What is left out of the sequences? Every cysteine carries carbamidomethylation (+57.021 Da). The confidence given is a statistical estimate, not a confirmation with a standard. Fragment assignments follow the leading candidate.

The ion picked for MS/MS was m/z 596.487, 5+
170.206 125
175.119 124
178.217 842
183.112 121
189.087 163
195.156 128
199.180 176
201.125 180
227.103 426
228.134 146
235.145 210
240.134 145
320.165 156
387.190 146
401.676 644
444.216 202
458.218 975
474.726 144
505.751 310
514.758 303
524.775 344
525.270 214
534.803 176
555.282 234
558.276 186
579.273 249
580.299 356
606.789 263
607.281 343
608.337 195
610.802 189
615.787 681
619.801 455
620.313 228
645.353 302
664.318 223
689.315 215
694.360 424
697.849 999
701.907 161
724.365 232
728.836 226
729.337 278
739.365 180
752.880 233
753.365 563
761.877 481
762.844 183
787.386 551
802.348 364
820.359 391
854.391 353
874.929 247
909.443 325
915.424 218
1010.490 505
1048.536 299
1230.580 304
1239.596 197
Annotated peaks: y5 724.365, y7 909.443, y8 1010.490, y8++ 505.751, y9++ 555.282, y10++ 619.801, y12++ 697.849, y13++ 761.877, y15++ 874.929, b7 802.348, b7++ 401.676, b8 915.424, b8++ 458.218, b9++ 514.758, b10++ 558.276, b11 1230.580, b11++ 615.787, b12++ 664.318, b13++ 728.836, y10-H2O++ 610.802, y13-H2O++ 752.880, y13-NH3++ 753.365, b11-H2O++ 606.789, b11-NH3++ 607.281, internal LS-H2O 183.112, internal LS 201.125, internal PE 227.103, internal NL 228.134, internal EVTG 387.190, b13++ isotope 729.337
Proposed sequence: HHQGPMNLLSDPEQGVEVTGQYEREK (99%)
Intensity explained: 59%
Backbone bonds with an ion: 13 of 25
Measured neutral mass: 2977.399 Da
Order not fixed by the main ion series: H1-N7, G15-V16, G20-Q21, Y22-K26

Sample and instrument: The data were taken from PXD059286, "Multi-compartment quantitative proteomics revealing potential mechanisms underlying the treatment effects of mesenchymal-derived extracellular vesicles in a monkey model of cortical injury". Biological source: Macaca mulatta. Conditions of this sample: material: depleted plasma; health: cortical injury of primary motor cortex; time: 14 days after injury (before second infusion). Enzymatic digestion was performed using trypsin. Data were collected with HCD fragmentation on Orbitrap Fusion Lumos.